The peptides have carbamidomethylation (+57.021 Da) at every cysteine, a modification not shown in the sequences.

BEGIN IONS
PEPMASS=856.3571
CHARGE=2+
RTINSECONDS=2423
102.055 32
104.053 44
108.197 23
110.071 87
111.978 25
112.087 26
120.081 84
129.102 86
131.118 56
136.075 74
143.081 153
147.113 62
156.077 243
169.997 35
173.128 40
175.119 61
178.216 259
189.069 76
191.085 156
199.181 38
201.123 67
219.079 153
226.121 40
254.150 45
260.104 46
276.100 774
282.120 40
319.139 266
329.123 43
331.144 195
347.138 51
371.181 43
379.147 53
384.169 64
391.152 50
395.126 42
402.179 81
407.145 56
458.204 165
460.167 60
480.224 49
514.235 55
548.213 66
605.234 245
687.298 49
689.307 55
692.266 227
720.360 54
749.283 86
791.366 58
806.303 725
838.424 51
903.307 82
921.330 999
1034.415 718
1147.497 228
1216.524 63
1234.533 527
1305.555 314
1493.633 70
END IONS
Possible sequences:
1) SMGMASLLDGGSGGGDYH: near certain
Modifications: none
Monoisotopic mass: 1710.6978 Da
Backbone bonds with an ion: 14 of 17
Fragment assignments: 156.077: y1 | 319.139: y2 | 548.213: y5 | 605.234: y6 | 692.266: y7 | 749.283: y8 | 806.303: y9 | 921.330: y10 | 1034.415: y11 | 1147.497: y12 | 1234.533: y13 | 1305.555: y14 | 1493.633: y16 | 219.079: b2 | 276.100: b3 | 407.145: b4 | 791.366: b8 | 1216.524: y13-18 | 460.167: b5-18 | 191.085: a2 | 379.147: a4 | 173.128: int. SL-28 | 189.069: int. MG | 201.123: int. SL | 260.104: int. GMA | 347.138: int. GMAS | 391.152: int. MGMA | 104.053: imm M | 110.071: imm H | 136.075: imm Y

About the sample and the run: Sample details: run type: standard; material: synthetic tryptic peptide pool. The instrument was Orbitrap Fusion ETD, and the fragmentation method was HCD. Material: synthetic peptides.